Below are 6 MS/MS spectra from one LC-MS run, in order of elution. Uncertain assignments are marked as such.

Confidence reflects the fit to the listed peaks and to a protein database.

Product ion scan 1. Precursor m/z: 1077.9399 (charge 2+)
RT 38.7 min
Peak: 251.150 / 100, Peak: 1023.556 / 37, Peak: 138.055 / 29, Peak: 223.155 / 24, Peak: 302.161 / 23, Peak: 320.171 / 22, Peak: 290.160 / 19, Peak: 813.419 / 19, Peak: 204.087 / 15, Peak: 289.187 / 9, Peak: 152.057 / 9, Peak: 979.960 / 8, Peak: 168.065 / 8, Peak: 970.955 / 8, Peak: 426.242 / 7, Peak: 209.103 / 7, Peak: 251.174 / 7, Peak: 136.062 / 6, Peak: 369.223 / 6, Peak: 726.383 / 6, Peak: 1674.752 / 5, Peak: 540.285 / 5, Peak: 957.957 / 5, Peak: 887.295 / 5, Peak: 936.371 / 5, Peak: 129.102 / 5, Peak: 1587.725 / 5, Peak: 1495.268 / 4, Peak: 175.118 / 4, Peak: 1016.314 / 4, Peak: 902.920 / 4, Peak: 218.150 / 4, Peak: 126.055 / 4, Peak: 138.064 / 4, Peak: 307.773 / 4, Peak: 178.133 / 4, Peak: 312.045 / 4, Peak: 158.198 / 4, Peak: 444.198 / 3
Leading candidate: HLS(+79.97)STS(+79.97)DDEPLSSVNHAAK (confidence 0.35); HLS(+79.97)S(+79.97)TSDDEPLSSVNHAAK (confidence 0.25); HLSS(+79.97)TS(+79.97)DDEPLSSVNHAAK (confidence 0.15); HLS(+79.97)ST(+79.97)SDDEPLSSVNHAAK (confidence 0.10)
Taxon: Mus musculus
Ions assigned, taking the likeliest candidate: y2 (218.15), y3 (289.19), y4 (426.24), y5 (540.29), y7 (726.38), y8 (813.42), y10 (1023.56), b2 (251.15), y1-H2O (129.10), b3-H3PO4 (320.17), a2 (223.16), HA internal (209.10)

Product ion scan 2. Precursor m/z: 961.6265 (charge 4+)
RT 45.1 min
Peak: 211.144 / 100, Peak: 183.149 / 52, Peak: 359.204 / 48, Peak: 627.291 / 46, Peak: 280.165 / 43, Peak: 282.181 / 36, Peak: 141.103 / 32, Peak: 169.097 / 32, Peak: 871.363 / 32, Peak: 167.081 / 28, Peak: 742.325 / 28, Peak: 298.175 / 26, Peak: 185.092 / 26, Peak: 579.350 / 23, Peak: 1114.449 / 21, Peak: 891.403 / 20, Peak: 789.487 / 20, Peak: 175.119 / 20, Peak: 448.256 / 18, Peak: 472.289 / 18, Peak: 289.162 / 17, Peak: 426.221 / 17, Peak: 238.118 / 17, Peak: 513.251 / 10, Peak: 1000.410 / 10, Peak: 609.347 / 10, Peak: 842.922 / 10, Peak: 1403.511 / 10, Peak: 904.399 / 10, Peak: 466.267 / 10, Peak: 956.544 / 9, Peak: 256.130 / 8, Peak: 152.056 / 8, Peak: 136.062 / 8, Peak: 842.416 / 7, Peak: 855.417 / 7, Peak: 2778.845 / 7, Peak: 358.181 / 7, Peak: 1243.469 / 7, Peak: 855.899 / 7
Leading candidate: LPAPSLPLMM(+15.99)EGNGNGHEHC(+57.02)S(+79.97)DC(+57.02)ENEEDNSHNR (confidence 0.65); LPAPSLPLM(+15.99)MEGNGNGHEHC(+57.02)S(+79.97)DC(+57.02)ENEEDNSHNR (confidence 0.35)
Taxon: Mus musculus
Ions assigned, taking the likeliest candidate: y1 (175.12), y2 (289.16), y3 (426.22), y4 (513.25), y5 (627.29), y6 (742.33), y7 (871.36), y8 (1000.41), y9 (1114.45), y11 (1403.51), b2 (211.14), b3 (282.18), b5 (466.27), b6 (579.35), b8 (789.49), b5-H2O (448.26), a2 (183.15), PA-CO internal (141.10), PS-H2O internal (167.08), PA internal (169.10), PS internal (185.09), APS-H2O internal (238.12), APS internal (256.13), PSL-H2O internal (280.17), PSL internal (298.18)

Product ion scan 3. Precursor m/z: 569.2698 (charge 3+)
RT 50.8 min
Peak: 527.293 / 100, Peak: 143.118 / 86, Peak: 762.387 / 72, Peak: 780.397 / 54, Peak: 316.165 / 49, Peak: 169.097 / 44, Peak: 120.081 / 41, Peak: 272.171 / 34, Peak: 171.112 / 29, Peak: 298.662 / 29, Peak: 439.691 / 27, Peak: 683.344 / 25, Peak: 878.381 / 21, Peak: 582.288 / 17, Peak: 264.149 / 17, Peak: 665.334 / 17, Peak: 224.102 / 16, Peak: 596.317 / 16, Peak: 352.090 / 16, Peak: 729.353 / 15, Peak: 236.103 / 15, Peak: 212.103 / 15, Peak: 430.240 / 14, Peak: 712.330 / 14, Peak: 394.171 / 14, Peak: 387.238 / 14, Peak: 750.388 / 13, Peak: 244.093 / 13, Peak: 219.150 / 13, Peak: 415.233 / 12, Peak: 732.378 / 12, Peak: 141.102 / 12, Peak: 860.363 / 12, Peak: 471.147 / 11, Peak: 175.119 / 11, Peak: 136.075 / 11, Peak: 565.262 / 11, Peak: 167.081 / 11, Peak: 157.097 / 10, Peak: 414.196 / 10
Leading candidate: GIENPAFVPSS(+79.97)PGTPR (confidence 0.98)
PTMs: phosphorylation on S11 | Taxon: Mus musculus | Residues the ladder does not order: G1-I2, E3-N4, P5-A6, P9-S11, G13-T14
Ions assigned: y1 (175.12), y2 (272.17), y4 (430.24), y5 (527.29), y5++ (264.15), y8 (878.38), y8++ (439.69), b2 (171.11), b4 (414.20), b6 (582.29), b7 (729.35), y6-H3PO4 (596.32), y6-H3PO4++ (298.66), y7-H3PO4 (683.34), y8-H3PO4 (780.40), y8-H2O (860.36), b6-NH3 (565.26), b7-NH3 (712.33), a2 (143.12), PA-CO internal (141.10), PA internal (169.10), NP internal (212.10), EN internal (244.09), PAF internal (316.17), PSS(+79.97) internal (352.09), PAFV internal (415.23), immonium F (120.08)

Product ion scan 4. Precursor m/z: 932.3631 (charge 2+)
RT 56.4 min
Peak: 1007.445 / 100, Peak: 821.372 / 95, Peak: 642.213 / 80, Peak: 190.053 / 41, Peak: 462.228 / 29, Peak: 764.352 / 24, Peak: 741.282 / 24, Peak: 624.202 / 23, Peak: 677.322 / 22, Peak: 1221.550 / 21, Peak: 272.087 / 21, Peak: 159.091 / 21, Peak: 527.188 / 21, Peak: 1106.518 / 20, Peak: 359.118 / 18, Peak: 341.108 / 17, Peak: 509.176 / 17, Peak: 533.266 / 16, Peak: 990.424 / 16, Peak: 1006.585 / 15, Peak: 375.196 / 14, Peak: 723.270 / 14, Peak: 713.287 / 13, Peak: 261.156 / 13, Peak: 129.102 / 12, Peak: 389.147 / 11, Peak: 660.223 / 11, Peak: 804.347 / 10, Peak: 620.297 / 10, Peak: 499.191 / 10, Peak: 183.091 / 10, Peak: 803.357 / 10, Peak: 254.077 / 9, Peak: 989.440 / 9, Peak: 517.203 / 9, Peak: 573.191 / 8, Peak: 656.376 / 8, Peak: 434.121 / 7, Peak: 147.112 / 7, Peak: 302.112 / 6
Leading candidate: SS(+79.97)DSWDVWGSGSASNNK (confidence 0.45); SSDS(+79.97)WDVWGSGSASNNK (confidence 0.40); S(+79.97)SDSWDVWGSGSASNNK (confidence 0.10)
Taxon: Mus musculus
Ions assigned, taking the likeliest candidate: y1 (147.11), y2 (261.16), y3 (375.20), y4 (462.23), y5 (533.27), y6 (620.30), y7 (677.32), y8 (764.35), y9 (821.37), y10 (1007.45), y11 (1106.52), y12 (1221.55), y1-H2O (129.10), y9-H2O (803.36), y9-NH3 (804.35), y10-H2O (989.44), y10-NH3 (990.42), b3-H3PO4 (272.09), b4-H3PO4 (359.12), b6-H3PO4 (660.22), WD internal (302.11), DSW internal (389.15), immonium W (159.09)

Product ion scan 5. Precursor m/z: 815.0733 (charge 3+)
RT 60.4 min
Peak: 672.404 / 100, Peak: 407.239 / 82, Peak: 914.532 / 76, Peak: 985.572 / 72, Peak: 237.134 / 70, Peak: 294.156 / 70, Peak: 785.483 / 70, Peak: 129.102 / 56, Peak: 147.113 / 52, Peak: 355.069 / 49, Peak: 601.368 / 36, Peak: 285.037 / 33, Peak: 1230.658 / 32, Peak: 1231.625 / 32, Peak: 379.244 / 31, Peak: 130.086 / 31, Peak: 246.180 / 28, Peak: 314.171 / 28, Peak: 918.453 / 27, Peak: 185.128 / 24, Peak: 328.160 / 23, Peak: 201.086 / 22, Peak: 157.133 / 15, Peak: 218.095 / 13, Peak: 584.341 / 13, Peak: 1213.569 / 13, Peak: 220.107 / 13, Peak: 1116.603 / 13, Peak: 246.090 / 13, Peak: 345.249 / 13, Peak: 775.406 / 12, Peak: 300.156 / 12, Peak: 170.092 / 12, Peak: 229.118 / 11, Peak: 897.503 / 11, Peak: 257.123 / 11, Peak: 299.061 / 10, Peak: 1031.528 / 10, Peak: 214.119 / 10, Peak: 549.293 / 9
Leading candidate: VHGLPTTS(+79.97)PSGVNMAELAQQVVK (confidence 0.70); VHGLPTT(+79.97)SPSGVNMAELAQQVVK (confidence 0.10); VHGLPTTSPS(+79.97)GVNMAELAQQVVK (confidence 0.10); VHGLPT(+79.97)TSPSGVNMAELAQQVVK (confidence 0.05)
Taxon: Mus musculus
Ions assigned, taking the likeliest candidate: y1 (147.11), y2 (246.18), y3 (345.25), y5 (601.37), y6 (672.40), y7 (785.48), y8 (914.53), y9 (985.57), y10 (1116.60), y11 (1230.66), b2 (237.13), b3 (294.16), b4 (407.24), b12 (1213.57), y1-H2O (129.10), y1-NH3 (130.09), y5-NH3 (584.34), y8-NH3 (897.50), b8-H3PO4 (775.41), a4 (379.24), LA-CO internal (157.13), LA internal (185.13), AE internal (201.09), VN internal (214.12), NM-CO internal (218.10), NM internal (246.09), QQ internal (257.12), PTT internal (300.16), AEL internal (314.17), AQQ internal (328.16)

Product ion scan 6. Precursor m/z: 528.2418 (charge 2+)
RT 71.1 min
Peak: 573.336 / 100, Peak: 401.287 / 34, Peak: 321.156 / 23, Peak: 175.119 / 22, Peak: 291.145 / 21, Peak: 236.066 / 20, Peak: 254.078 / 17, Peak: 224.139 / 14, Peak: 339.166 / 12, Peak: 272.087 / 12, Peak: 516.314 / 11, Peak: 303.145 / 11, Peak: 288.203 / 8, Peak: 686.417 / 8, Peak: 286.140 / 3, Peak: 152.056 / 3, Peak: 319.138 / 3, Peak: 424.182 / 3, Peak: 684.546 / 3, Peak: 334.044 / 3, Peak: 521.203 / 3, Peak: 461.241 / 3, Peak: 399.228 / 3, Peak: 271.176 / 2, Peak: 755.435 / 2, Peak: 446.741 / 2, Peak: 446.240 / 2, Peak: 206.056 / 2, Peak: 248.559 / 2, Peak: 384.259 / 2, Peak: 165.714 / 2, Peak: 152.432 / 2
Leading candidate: SS(+79.97)LDGDIIR (confidence 0.65); S(+79.97)SLDGDIIR (confidence 0.25); S(+79.97)SDLGDIIR (confidence 0.10)
Taxon: Mus musculus
Ions assigned, taking the likeliest candidate: y1 (175.12), y2 (288.20), y3 (401.29), y4 (516.31), y5 (573.34), y2-NH3 (271.18), y3-NH3 (384.26), LDG internal (286.14)

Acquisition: The sample under study is from Mus musculus. The study tests whether the sulforaphane complex SFX-01 inhibits hyperactive Shp2 in a Ptpn11 D61G mouse model of Noonan syndrome. For phosphoproteomics, CD11b+ myeloid bone marrow cells from wild-type or Ptpn11 D61G heterozygous mice were treated with PBS or 10 µM SFX-01 for 2 h, and their phosphopeptides were profiled. Experimental condition: material: CD11b+ myeloid bone marrow cells; genotype: Ptpn11 D61G heterozygous; time: 2 h; medium: serum-free medium; extract: TiO2-enriched phosphopeptides. Proteolytic enzyme: trypsin. Note that the instrument was Q Exactive.